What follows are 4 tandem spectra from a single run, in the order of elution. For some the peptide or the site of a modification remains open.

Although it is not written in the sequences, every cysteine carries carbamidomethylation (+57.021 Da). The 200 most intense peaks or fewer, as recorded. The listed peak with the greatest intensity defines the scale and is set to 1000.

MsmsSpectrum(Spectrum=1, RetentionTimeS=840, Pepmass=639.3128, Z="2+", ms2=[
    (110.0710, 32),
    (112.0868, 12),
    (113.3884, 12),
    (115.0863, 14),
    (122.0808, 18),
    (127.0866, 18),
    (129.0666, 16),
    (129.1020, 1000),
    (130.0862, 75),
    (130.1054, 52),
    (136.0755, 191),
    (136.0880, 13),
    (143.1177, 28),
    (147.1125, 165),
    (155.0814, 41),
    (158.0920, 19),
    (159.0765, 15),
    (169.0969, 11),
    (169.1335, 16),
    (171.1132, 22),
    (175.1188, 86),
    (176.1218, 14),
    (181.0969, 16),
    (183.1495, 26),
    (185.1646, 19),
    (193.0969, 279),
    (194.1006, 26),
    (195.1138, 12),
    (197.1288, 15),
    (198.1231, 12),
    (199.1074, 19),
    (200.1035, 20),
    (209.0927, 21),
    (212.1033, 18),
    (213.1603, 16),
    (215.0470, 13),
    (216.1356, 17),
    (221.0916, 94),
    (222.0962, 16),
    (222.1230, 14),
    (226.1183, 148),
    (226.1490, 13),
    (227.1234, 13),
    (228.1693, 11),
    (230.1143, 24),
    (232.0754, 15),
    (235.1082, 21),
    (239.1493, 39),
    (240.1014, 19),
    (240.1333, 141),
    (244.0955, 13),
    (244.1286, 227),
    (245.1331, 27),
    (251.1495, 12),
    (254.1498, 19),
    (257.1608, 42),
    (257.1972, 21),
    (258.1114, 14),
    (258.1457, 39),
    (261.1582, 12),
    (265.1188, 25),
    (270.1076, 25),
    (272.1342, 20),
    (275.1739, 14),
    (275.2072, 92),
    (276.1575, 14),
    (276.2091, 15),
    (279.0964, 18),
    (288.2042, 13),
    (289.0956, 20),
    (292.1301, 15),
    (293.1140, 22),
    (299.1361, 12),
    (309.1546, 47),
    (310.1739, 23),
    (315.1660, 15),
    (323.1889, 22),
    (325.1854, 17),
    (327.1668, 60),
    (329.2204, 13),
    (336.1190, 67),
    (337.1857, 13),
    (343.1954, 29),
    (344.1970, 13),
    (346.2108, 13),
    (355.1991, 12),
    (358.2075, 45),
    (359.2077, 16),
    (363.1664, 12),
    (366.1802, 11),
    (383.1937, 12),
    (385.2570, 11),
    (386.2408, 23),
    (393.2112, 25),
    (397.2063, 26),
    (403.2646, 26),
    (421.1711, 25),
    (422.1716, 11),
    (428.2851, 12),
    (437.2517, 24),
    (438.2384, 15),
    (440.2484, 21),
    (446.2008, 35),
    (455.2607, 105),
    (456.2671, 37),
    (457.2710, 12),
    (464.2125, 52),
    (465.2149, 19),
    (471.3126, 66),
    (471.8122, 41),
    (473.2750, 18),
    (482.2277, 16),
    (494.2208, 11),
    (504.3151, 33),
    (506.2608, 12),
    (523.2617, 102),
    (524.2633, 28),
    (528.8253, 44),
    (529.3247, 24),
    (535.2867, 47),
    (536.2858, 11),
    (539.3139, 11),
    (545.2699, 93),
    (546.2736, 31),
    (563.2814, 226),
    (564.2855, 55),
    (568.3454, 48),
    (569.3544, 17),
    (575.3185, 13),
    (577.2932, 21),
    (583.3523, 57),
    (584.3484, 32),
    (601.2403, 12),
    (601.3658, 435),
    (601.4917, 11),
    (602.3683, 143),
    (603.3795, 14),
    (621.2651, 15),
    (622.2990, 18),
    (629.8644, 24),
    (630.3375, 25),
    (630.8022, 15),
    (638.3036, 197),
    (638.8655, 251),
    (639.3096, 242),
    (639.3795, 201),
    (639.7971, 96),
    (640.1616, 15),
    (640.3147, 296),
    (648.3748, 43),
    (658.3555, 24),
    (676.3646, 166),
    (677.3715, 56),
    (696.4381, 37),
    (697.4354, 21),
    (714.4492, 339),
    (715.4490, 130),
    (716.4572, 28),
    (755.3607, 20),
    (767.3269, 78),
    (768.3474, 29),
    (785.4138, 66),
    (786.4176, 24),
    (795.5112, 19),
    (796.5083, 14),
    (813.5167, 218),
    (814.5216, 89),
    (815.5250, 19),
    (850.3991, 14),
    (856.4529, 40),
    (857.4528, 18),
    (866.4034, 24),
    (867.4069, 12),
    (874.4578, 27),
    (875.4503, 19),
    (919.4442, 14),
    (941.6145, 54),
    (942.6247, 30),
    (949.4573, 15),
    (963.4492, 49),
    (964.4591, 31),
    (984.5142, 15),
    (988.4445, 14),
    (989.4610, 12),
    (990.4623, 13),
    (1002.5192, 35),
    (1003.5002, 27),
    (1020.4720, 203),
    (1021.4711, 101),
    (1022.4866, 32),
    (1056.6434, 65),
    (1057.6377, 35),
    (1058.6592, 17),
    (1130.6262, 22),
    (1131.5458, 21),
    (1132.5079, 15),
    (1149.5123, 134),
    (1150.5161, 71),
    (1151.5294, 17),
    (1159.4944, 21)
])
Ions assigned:
- 175.1188: y_1
- 523.2617: y_4
- 767.3269: y_6
- 866.4034: y_7
- 963.4492: y_8
- 482.2277: y_8++
- 1020.4720: y_9
- 1149.5123: y_10
- 258.1457: b_2
- 315.1660: b_3
- 755.3607: b_7
- 989.4610: b_9
- 158.0920: y_1-NH3
- 272.1342: y_2-NH3
- 621.2651: y_5-NH3
- 1132.5079: y_10-NH3
- 240.1333: b_2-H2O
- 630.8022: prec-NH3++
- 639.3096: prec++
- 112.0868: Imm-R-NH3
- 136.0755: Imm-Y
- 176.1218: y_1 M+1
- 524.2633: y_4 M+1
- 867.4069: y_7 M+1
- 964.4591: y_8 M+1
- 990.4623: b_9 M+1
- 1021.4711: y_9 M+1
- 1150.5161: y_10 M+1
- 1151.5294: y_10 M+2
Proposed sequence: KEGPVEDYANR [99%]
Stretches of unproven order: E6-D7, Y8-A9

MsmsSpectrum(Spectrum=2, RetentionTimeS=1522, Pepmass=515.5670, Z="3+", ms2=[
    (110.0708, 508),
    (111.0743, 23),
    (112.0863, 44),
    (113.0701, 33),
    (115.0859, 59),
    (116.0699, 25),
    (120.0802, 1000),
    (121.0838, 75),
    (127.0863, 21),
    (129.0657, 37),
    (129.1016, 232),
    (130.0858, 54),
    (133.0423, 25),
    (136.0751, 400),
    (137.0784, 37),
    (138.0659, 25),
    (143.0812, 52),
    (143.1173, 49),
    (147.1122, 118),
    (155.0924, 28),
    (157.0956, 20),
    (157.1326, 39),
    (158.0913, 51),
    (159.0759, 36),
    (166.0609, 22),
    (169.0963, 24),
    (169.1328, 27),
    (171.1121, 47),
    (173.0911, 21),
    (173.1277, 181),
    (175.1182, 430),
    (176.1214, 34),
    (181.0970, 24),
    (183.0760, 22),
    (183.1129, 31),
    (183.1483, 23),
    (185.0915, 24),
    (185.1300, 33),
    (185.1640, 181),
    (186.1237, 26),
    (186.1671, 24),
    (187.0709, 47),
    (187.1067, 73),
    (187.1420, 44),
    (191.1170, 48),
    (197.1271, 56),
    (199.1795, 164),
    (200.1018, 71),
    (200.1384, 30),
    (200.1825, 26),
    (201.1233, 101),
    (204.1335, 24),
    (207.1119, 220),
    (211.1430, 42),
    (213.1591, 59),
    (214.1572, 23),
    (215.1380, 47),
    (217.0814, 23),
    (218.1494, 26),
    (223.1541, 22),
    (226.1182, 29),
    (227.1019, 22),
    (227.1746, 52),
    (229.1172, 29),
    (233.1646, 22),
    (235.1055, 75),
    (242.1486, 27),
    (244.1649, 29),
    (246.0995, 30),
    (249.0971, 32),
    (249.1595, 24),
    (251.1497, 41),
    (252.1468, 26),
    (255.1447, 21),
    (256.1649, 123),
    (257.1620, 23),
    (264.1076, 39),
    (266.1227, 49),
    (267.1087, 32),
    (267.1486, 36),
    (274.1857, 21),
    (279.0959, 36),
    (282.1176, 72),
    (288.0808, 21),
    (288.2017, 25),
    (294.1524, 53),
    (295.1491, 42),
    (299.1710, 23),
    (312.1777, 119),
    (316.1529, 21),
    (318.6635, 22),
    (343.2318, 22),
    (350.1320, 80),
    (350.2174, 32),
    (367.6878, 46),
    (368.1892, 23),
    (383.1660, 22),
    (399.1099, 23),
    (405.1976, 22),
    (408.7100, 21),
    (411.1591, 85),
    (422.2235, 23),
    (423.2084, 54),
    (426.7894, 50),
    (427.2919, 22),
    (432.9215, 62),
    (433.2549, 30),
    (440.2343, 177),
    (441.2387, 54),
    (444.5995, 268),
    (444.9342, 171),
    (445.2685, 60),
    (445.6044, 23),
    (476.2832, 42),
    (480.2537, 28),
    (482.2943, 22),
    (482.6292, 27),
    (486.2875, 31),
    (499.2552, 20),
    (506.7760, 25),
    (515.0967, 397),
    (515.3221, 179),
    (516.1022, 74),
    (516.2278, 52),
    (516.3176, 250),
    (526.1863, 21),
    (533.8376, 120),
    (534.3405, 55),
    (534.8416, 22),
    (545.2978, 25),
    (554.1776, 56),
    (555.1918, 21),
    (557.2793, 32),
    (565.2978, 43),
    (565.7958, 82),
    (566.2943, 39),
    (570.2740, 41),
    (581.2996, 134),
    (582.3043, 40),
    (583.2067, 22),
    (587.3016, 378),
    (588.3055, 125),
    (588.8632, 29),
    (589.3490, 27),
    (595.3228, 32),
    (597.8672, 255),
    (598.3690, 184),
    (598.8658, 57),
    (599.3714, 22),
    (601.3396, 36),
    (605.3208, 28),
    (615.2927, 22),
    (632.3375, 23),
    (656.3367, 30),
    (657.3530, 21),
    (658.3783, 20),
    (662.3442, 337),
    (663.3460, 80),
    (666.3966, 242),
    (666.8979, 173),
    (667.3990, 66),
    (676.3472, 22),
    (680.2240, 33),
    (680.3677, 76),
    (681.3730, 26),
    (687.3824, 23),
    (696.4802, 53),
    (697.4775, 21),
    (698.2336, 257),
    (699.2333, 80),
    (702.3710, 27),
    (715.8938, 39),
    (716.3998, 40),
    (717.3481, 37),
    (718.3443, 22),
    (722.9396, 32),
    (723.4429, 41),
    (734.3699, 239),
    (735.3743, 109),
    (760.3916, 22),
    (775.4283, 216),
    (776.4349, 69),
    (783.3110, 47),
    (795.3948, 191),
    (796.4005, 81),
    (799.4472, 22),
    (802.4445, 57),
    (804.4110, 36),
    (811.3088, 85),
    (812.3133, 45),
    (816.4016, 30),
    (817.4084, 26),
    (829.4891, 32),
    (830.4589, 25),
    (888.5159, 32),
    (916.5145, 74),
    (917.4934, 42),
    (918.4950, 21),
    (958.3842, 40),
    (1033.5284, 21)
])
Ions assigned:
- 175.1182: y_1
- 312.1777: y_2
- 440.2343: y_3
- 587.3016: y_4
- 294.1524: y_4++
- 734.3699: y_5
- 367.6878: y_5++
- 282.1176: b_3
- 411.1591: b_4
- 526.1863: b_5
- 583.2067: b_6
- 698.2336: b_7
- 958.3842: b_9
- 158.0913: y_1-NH3
- 295.1491: y_2-NH3
- 422.2235: y_3-H2O
- 423.2084: y_3-NH3
- 570.2740: y_4-NH3
- 717.3481: y_5-NH3
- 264.1076: b_3-H2O
- 680.2240: b_7-H2O
- 383.1660: a_4
- 288.0808: internal N(deam)GD
- 110.0708: Imm-H
- 112.0863: Imm-R-NH3
- 120.0802: Imm-F
- 111.0743: Imm-H M+1
- 121.0838: Imm-F M+1
- 176.1214: y_1 M+1
- 368.1892: y_5++ M+1
- 441.2387: y_3 M+1
- 588.3055: y_4 M+1
- 699.2333: b_7 M+1
- 735.3743: y_5 M+1
Proposed sequence: GSHEN(deam)GDIFFQHR [95%]
Stretches of unproven order: G1-H3

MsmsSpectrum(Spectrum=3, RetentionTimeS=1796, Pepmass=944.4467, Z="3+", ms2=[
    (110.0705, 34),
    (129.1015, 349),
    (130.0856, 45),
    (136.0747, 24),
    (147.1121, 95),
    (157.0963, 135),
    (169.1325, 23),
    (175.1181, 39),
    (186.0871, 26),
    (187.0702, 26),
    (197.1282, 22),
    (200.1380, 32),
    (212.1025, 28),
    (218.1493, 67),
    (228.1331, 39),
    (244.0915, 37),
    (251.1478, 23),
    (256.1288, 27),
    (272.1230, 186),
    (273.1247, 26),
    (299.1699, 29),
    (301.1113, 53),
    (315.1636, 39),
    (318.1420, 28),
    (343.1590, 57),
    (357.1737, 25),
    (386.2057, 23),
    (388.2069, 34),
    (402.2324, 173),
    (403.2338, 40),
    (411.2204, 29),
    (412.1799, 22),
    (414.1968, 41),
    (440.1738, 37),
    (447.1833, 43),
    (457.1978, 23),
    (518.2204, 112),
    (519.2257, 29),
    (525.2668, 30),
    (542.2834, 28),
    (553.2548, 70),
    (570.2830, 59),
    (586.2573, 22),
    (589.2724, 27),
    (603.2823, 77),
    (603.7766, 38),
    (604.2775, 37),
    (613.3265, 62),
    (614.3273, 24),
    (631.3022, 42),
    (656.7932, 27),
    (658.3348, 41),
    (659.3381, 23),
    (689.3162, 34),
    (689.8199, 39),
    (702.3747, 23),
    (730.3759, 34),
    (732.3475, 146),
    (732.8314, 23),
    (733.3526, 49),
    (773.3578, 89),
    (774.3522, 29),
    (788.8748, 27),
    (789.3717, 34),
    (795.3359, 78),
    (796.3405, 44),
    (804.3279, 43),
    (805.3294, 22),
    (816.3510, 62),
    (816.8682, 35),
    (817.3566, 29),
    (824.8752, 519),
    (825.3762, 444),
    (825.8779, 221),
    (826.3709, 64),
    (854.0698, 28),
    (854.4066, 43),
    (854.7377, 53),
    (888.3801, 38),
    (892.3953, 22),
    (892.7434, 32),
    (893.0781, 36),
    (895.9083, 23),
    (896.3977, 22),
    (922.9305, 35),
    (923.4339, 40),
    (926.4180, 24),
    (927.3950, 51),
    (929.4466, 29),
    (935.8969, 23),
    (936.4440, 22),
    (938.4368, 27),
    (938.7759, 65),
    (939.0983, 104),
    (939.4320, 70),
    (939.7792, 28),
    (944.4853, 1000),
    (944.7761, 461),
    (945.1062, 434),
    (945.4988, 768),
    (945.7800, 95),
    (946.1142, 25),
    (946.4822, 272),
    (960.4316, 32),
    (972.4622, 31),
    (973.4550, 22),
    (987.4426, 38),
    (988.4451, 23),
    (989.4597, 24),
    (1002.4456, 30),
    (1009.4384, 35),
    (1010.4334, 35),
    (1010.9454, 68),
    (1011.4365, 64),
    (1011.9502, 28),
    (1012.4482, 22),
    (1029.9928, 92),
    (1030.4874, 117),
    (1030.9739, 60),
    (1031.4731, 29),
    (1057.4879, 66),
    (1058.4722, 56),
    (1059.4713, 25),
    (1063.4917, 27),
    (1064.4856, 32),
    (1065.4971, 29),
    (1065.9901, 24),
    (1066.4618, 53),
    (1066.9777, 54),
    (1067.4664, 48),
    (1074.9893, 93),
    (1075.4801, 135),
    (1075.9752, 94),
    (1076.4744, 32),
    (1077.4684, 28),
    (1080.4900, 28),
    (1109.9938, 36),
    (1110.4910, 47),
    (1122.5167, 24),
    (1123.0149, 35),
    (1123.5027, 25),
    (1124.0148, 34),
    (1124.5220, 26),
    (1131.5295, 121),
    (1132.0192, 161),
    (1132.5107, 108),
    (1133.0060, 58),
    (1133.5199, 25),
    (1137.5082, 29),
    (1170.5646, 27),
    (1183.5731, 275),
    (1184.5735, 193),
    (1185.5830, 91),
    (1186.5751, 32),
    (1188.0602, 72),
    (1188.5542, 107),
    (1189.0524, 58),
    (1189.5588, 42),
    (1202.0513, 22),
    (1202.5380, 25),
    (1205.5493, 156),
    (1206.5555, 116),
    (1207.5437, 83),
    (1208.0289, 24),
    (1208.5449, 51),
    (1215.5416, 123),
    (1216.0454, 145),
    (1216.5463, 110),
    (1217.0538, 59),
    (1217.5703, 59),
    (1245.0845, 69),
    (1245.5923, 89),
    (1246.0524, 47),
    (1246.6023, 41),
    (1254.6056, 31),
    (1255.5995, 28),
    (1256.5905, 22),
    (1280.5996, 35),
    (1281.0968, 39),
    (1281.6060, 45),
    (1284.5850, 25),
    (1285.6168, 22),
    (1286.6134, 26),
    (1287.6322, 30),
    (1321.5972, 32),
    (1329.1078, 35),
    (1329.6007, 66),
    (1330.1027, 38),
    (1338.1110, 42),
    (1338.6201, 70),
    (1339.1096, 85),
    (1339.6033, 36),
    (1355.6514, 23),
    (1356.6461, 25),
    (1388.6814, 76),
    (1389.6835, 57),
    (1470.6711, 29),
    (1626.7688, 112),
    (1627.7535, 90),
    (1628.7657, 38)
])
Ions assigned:
- 147.1121: y_1
- 218.1493: y_2
- 402.2324: y_4
- 613.3265: y_6
- 773.3578: y_7
- 888.3801: y_8
- 987.4426: y_9
- 1183.5731: y_11
- 895.9083: y_17++
- 960.4316: y_18++
- 1010.9454: y_19++
- 1074.9893: y_20++
- 1131.5295: y_21++
- 1188.0602: y_22++
- 1245.0845: y_23++
- 1280.5996: y_24++
- 854.0698: y_24+++
- 1338.1110: y_25++
- 157.0963: b_2
- 272.1230: b_3
- 343.1590: b_4
- 457.1978: b_5
- 570.2830: b_6
- 824.8752: b_16++
- 922.9305: b_18++
- 972.4622: b_19++
- 1029.9928: b_20++
- 1109.9938: b_21++
- 1215.5416: b_23++
- 130.0856: y_1-NH3
- 200.1380: y_2-H2O
- 1002.4456: y_19-NH3++
- 1066.4618: y_20-NH3++
- 1122.5167: y_21-H2O++
- 1329.1078: y_25-H2O++
- 1329.6007: y_25-NH3++
- 440.1738: b_5-NH3
- 553.2548: b_6-NH3
- 816.3510: b_16-NH3++
- 129.1015: a_2
- 315.1636: a_4
- 938.4368: prec-H2O+++
- 938.7759: prec-NH3+++
- 169.1325: internal PV-CO
- 186.0871: internal AN
- 187.0702: internal DA
- 197.1282: internal PV
- 212.1025: internal PN
- 228.1331: internal NL
- 256.1288: internal PSA
- 299.1699: internal ANL
- 301.1113: internal DAN
- 411.2204: internal DPVV
- 414.1968: internal DANL
- 273.1247: b_3 M+1
- 403.2338: y_4 M+1
- 614.3273: y_6 M+1
- 825.3762: b_16++ M+1
- 825.8779: b_16++ M+2
- 854.4066: y_24+++ M+1
- 854.7377: y_24+++ M+2
- 923.4339: b_18++ M+1
- 988.4451: y_9 M+1
- 1030.4874: b_20++ M+1
- 1110.4910: b_21++ M+1
- 1123.0149: y_21-H2O++ M+1
- 1184.5735: y_11 M+1
- 1185.5830: y_11 M+2
- 1188.5542: y_22++ M+1
- 1189.0524: y_22++ M+2
- 1189.5588: y_22++ M+3
- 1216.0454: b_23++ M+1
- 1216.5463: b_23++ M+2
- 1217.0538: b_23++ M+3
- 1245.5923: y_23++ M+1
- 1281.0968: y_24++ M+1
- 1281.6060: y_24++ M+2
- 1330.1027: y_25-NH3++ M+1
- 1338.6201: y_25++ M+1
Proposed sequence: GVDANLIQTEGRGEADPVVDCPNPSAK + a sodium ion in place of a proton (+21.982 Da) (site open) [90%]

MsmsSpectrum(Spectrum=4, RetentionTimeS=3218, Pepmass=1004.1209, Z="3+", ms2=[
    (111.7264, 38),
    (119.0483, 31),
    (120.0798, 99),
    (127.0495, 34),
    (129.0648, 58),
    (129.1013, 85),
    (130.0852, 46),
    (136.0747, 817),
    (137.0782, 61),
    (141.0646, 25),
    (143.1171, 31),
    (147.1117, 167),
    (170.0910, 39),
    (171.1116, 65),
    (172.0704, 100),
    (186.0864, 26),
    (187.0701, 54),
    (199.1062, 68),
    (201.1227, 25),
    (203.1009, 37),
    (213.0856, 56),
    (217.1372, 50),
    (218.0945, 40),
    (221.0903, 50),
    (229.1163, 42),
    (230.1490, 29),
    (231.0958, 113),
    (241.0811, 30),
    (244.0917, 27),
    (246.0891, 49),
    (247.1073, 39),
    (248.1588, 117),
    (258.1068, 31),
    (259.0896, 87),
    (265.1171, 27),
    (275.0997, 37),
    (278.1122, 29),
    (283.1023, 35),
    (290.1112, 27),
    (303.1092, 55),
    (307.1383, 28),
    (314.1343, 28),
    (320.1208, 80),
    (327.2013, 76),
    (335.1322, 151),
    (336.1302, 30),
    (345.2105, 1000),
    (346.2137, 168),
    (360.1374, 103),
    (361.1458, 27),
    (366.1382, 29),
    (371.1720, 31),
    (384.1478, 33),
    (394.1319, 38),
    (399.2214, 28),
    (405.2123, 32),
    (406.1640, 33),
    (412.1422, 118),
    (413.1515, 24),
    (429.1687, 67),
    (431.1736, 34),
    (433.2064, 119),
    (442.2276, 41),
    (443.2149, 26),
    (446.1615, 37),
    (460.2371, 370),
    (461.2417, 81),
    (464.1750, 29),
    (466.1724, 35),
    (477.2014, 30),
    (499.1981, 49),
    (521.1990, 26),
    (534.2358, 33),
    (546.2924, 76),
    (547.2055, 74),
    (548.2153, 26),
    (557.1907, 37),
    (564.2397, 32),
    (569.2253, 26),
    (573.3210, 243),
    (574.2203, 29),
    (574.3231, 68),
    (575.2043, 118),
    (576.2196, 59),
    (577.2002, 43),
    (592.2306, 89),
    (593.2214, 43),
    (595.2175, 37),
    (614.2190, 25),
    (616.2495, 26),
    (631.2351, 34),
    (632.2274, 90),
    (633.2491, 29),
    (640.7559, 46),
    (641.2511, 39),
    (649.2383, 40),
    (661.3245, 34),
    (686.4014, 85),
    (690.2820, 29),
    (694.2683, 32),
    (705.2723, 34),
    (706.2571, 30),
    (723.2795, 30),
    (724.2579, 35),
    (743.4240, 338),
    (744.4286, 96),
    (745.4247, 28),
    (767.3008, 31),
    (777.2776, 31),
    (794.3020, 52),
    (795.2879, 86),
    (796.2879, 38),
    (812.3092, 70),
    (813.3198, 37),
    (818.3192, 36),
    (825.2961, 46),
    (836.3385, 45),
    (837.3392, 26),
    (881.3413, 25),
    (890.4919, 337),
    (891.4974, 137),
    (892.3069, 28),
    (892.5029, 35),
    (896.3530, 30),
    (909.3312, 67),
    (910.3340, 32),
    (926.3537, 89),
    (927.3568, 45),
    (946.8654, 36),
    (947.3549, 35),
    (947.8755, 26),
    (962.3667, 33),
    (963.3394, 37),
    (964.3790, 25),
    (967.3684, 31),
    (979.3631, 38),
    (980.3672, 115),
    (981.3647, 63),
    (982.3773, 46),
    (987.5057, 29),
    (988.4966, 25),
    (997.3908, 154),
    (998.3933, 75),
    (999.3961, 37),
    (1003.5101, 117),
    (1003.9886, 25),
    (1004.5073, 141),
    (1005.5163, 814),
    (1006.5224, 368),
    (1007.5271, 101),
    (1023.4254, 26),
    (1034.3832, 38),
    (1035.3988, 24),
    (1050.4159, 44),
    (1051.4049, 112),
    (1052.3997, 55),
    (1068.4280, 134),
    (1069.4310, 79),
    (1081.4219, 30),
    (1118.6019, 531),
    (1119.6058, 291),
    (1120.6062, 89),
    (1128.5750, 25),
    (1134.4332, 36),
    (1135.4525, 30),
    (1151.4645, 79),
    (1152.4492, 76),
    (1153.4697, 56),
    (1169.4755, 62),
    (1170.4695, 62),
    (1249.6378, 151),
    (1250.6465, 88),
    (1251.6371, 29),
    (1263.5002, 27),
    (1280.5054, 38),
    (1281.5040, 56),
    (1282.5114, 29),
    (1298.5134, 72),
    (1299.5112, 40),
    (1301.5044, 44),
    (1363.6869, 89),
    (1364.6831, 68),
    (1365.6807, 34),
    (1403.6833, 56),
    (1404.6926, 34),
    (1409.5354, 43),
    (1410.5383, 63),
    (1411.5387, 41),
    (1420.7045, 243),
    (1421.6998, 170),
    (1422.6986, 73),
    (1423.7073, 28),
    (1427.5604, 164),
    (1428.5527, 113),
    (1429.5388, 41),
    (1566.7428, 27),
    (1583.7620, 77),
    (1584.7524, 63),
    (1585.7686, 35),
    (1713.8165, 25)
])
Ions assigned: none made
Proposed sequence: no confident match

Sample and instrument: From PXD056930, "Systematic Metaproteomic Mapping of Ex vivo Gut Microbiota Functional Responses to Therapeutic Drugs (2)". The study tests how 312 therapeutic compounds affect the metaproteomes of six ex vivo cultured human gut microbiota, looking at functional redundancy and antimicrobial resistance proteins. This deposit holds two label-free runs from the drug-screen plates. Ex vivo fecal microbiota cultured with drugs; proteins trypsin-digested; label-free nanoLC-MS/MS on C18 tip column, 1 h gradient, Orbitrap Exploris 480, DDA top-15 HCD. Conditions of this sample: organism: human gut metagenome; material: feces (ex vivo cultured gut microbiota). Digestion enzyme: trypsin. Tandem mass spectra were obtained on Orbitrap Exploris 480 by means of HCD fragmentation.